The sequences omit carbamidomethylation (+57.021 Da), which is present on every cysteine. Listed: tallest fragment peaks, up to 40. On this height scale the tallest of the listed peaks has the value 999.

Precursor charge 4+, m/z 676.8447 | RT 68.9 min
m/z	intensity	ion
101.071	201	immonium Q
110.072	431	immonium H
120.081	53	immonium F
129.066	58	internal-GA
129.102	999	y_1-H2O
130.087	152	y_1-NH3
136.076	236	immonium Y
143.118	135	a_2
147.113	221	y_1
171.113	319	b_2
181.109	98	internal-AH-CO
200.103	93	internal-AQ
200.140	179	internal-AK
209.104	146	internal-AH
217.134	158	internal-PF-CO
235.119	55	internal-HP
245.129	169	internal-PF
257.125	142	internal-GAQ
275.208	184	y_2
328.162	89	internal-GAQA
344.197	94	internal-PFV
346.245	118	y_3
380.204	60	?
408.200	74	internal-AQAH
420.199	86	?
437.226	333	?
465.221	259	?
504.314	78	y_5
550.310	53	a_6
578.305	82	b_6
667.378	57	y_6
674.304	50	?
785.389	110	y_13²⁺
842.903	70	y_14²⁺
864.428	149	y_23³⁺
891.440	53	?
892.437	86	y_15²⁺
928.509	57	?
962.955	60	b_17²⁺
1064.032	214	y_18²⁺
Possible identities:
#1 LGAQAHPFVVDCSQREEIYSAAKK, probability 99%
Elemental formula: C118H186N34O37S
Share of listed intensity explained: 86%
Backbone bonds with an ion: 12 of 23
Protein: Estradiol 17-beta-dehydrogenase 11 (Hsd17b11, Q9EQ06)
Position in protein: 83-106
Residues whose order the peaks leave open: A3-H6, P7-V9, C12-E17, S20-A21

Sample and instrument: Sample origin: Mus musculus. Proteolysis: trypsin. Fragmented using HCD.